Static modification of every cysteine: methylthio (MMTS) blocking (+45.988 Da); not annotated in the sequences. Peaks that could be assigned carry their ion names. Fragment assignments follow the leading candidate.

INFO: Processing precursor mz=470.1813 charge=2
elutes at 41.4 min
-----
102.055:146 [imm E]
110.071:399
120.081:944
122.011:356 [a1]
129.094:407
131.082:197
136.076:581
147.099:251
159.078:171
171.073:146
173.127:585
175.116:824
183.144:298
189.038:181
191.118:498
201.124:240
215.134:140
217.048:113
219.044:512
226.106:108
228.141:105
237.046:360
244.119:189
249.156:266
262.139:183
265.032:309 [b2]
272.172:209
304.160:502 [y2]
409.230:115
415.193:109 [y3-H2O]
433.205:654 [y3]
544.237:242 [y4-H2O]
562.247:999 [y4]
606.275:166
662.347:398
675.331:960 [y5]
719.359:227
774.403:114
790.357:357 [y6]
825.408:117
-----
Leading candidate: CDLEEER
How sure: confident
Not ruled out: -
PTMs: only the fixed ones
Formula: C35H58N10O16S2
Mass error: +0.7 ppm
Intensity explained: 34%
Cleavages seen: 5 of 6
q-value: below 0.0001
Protein's organism: Gallus gallus
Precursor neutral mass: 938.348 Da
Order not shown by the fragments: E6-R7

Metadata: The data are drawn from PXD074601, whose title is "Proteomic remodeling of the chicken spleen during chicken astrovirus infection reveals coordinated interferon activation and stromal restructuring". Taxonomy: Gallus gallus. Recorded for this sample: strain: specific-pathogen-free White Leghorn; material: spleen; time: 4 days post-infection. Proteins were subjected to digestion with trypsin. Instrument = Q Exactive.